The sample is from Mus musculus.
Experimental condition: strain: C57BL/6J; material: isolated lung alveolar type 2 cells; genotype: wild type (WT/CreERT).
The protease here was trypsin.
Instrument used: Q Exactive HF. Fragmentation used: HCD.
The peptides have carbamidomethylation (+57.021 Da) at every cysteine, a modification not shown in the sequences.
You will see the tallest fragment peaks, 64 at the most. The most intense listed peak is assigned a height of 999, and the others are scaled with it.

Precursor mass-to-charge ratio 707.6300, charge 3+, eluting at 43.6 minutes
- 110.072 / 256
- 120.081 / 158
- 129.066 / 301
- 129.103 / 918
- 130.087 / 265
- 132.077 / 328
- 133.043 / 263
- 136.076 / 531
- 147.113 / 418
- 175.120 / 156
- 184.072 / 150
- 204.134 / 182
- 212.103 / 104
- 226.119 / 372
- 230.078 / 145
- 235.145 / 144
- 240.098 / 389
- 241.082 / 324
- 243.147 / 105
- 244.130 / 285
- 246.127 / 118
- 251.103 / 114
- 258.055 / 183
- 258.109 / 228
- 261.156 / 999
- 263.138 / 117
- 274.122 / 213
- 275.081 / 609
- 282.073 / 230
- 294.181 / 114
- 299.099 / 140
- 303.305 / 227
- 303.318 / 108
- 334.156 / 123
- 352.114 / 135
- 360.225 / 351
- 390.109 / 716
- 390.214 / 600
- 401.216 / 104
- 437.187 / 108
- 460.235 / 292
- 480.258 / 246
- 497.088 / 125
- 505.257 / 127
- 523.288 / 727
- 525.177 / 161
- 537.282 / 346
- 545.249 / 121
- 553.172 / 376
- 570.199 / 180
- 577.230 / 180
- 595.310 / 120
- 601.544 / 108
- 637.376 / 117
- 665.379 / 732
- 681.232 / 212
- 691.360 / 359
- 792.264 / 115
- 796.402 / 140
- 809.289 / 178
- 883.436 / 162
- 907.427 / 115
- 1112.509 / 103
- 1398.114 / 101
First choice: NCDYQQEADNSCIYVNK (secure)
Mods: only the fixed ones; Formula: C86H129N25O34S2; Calculated monoisotopic mass: 2119.8575 Da; Mass error: +5.0 ppm; Cleavages seen: 12 of 16; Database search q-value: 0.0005; Source protein: DNA-directed RNA polymerase II subunit RPB9 (Polr2i, P60898); Protein's organism: Mus musculus
Peak assignments: y1 147.113; y2 261.156; y3 360.225; y4 523.288; y6 796.402; y7 883.436; y9 1112.509; b2 275.081; b3 390.109; b4 553.172; b5 681.232; b6 809.289; y1-H2O 129.103; y1-NH3 130.087; y2-H2O 243.147; y2-NH3 244.130; b2-NH3 258.055; b6-NH3 792.264; a4 525.177; CIY internal 437.187; C(cam) immonium 133.043; Y immonium 136.076